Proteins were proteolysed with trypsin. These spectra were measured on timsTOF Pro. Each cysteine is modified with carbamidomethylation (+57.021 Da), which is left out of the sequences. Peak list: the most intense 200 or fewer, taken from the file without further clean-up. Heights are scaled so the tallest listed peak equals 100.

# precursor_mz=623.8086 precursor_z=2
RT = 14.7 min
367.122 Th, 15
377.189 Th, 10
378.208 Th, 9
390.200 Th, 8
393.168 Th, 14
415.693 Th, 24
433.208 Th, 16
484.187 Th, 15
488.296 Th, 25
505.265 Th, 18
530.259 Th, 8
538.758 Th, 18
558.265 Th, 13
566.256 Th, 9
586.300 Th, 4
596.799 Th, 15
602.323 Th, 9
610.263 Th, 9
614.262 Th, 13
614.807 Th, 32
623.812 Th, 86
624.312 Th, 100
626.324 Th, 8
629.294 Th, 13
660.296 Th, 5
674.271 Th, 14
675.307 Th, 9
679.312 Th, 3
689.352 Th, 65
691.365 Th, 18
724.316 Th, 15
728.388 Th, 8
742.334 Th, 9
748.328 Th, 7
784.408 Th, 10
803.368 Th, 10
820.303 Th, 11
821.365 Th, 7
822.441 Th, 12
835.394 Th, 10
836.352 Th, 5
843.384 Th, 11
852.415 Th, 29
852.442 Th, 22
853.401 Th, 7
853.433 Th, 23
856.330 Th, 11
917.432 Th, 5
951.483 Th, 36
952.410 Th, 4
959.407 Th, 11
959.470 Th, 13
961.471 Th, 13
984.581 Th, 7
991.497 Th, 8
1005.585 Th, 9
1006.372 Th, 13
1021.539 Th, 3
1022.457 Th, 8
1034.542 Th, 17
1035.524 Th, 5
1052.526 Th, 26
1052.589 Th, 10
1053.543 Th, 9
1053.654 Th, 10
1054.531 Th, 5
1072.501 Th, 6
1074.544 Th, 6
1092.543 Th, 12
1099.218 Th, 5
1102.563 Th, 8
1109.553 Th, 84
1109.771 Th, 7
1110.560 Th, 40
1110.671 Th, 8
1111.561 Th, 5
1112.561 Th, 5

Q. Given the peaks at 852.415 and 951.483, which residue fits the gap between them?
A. Delta = 99.068; match: valine (V) (residue mass 99.068).

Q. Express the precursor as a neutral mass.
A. It comes to 1245.603 Da, via (m/z − 1.00728) × 2.

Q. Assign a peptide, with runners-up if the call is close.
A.
1) HGTVYSNAELR (0.99)

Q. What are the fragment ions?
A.
377.189	b4-H2O
415.693	b8(2+)
558.265	b5
602.323	y5
614.807	parent-H2O(2+)
623.812	parent(2+)
624.312	parent(2+)+i
689.352	y6
835.394	y7-NH3
852.415	y7
951.483	y8
959.407	b9
1052.526	y9
1072.501	b10
1092.543	y10-NH3
1109.553	y10
1110.560	y10+i
1111.561	y10+2i
1112.561	y10+3i

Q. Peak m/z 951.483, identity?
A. The peak at m/z 951.483 is assigned to y8, which represents the last 8 residues (VYSNAELR), charge 1+.

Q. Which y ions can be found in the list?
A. y5, y6, y7, y8, y9 and y10.